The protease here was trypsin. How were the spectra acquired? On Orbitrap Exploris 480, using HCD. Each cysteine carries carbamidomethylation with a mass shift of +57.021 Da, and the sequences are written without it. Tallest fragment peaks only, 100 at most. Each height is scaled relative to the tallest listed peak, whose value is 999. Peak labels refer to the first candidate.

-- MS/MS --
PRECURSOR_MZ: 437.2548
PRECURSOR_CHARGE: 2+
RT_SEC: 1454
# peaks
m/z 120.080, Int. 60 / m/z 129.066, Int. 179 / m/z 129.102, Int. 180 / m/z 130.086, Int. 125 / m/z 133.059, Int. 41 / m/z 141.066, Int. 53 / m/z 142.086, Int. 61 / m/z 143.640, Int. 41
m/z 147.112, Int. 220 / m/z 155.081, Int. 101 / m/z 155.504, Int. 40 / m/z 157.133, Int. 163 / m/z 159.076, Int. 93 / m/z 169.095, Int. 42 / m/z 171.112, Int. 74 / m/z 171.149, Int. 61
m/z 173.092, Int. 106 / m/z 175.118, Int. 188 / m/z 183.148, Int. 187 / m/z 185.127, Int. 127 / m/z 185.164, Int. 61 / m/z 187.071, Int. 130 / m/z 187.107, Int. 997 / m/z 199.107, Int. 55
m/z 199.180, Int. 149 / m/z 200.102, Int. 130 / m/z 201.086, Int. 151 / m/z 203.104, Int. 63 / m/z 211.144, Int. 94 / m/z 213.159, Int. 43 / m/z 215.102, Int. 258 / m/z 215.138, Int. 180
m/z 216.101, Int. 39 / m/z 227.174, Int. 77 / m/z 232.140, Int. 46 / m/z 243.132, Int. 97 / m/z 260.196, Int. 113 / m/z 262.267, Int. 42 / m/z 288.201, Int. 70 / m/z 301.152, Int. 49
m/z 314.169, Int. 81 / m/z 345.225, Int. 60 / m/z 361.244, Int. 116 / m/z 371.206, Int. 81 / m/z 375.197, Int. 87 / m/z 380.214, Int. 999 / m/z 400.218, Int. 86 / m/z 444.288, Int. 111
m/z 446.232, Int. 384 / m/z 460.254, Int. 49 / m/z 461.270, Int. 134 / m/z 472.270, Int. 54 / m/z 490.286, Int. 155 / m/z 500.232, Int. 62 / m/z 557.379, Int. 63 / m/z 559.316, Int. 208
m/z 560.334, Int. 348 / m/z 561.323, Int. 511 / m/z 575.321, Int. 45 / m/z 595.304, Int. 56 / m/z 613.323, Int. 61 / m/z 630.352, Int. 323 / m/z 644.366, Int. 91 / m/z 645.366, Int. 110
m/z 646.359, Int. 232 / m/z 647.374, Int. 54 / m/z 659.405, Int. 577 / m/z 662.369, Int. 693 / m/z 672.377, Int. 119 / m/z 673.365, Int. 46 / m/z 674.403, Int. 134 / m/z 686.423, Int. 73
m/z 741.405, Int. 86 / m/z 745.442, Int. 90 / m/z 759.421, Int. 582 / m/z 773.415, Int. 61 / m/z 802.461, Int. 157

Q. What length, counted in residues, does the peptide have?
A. Residues: 9.

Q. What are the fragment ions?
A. 129.066 = b2, 129.102 = y1-H2O, 130.086 = y1-NH3, 147.112 = y1, 200.102 = b3, 260.196 = y2, 361.244 = y3, 472.270 = y4-H2O, 490.286 = y4, 561.323 = y5, 674.403 = y6, 745.442 = y7, 802.461 = y8

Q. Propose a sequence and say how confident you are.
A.
- AGALAETLK [high, 99%]